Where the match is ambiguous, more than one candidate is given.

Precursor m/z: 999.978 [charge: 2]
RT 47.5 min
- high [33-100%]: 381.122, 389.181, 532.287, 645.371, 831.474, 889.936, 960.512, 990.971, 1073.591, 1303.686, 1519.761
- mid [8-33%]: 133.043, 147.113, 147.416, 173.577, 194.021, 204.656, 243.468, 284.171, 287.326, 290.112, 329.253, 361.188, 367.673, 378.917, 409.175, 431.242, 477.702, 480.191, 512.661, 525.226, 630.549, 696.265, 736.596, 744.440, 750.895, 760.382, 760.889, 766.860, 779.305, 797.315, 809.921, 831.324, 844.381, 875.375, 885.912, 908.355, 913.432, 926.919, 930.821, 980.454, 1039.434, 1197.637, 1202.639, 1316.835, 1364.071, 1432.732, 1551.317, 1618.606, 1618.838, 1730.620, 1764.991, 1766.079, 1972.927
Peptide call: GYC[Carbamidomethyl]VSETELESVLTFHK 99%
Chemical formula: C88H135N21O30S
Calculated mass: 1997.9404 Da
Explained intensity: 67%
Cleavages seen: 15 of 16
Observed mass: 1997.941 Da
Marked peaks: 133.043 immonium C(cam), 147.113 y1, 284.171 y2, 381.122 b3, 431.242 y3, 480.191 b4, 532.287 y4, 645.371 y5, 696.265 b6, 744.440 y6, 760.382 y13^2, 760.889 y13^2 isotope, 779.305 b7-H2O, 797.315 b7, 809.921 y14^2, 831.474 y7, 889.936 y15^2, 926.919 b16^2, 960.512 y8, 990.971 precursor-H2O^2, 1039.434 b9, 1073.591 y9, 1202.639 y10, 1303.686 y11, 1432.732 y12, 1519.761 y13, 1618.838 y14

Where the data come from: Recorded for this sample: run type: standard. How were the ions fragmented? By HCD. The peptides are synthetic standards.